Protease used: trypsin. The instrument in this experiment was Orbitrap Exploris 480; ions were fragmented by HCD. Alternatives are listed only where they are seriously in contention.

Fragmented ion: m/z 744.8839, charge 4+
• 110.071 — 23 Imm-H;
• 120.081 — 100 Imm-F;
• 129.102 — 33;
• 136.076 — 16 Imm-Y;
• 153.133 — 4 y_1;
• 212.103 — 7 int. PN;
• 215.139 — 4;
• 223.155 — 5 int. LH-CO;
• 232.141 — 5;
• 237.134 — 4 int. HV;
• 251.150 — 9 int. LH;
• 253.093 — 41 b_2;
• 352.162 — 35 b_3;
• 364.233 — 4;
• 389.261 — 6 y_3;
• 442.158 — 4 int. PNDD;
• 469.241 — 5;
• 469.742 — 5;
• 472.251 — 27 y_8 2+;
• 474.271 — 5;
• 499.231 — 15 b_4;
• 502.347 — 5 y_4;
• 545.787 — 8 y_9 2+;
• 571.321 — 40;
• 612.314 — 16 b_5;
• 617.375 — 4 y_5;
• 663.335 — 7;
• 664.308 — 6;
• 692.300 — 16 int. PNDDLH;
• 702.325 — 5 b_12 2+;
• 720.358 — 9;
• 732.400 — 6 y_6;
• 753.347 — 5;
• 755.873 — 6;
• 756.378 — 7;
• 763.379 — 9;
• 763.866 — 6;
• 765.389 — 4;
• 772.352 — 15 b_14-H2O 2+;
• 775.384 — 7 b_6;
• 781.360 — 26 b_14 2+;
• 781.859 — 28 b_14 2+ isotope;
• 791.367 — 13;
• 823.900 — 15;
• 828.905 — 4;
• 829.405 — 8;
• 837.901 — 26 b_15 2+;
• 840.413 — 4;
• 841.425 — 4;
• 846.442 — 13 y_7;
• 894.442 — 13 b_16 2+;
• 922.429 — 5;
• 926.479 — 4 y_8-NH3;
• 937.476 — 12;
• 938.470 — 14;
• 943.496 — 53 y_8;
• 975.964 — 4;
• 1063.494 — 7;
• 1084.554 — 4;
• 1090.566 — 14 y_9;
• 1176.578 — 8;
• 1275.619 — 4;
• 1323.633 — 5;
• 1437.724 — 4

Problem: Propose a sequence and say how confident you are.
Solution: DHVFIYFTDHGATGILVFPNDDLHVK[Label:13C(6)] (confidence 99%)

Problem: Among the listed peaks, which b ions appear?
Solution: b2, b3, b4, b5, b6, b12, b14, b15 and b16.